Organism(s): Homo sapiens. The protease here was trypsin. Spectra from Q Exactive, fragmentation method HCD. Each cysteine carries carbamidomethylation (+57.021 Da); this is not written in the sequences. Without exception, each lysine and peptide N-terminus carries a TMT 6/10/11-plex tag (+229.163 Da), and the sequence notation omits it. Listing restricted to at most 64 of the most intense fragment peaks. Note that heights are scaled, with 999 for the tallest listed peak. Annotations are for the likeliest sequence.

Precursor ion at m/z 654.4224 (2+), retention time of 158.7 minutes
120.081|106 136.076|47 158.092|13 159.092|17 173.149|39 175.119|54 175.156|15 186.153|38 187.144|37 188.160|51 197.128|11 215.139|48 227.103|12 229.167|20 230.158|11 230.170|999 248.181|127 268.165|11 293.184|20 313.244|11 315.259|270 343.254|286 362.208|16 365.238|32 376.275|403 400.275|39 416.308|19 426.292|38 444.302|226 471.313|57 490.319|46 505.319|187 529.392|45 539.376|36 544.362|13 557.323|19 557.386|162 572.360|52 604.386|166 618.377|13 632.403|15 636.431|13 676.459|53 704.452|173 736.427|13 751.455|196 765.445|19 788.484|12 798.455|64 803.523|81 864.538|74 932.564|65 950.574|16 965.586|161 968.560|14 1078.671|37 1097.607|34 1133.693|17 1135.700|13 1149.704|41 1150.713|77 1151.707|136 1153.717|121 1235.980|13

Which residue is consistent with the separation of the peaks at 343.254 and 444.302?
The gap amounts to 101.048; the matching residue is threonine (T) at residue mass 101.048.

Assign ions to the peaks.
120.08 is imm. F | 187.14 is internal TL-CO | 197.13 is internal TL-H2O | 215.14 is internal TL | 230.17 is whole tag | 315.26 is a1 | 343.25 is b1 | 362.21 is internal TLF | 376.28 is y1 | 416.31 is a2 | 426.29 is b2-H2O | 444.30 is b2 | 505.32 is y2 | 529.39 is a3 | 539.38 is b3-H2O | 557.39 is b3 | 604.39 is y3 | 676.46 is a4 | 704.45 is b4 | 751.46 is y4 | 803.52 is b5 | 864.54 is y5 | 932.56 is b6 | 965.59 is y6

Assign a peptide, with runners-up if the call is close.
ITLFVEK 0.99

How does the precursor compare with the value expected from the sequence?
Referenced to the computed m/z of 654.4206, the error is +2.8 ppm.

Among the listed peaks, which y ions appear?
y1, y2, y3, y4, y5 and y6.

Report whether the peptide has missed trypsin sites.
Zero.

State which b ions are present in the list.
b1, b2, b3, b4, b5 and b6.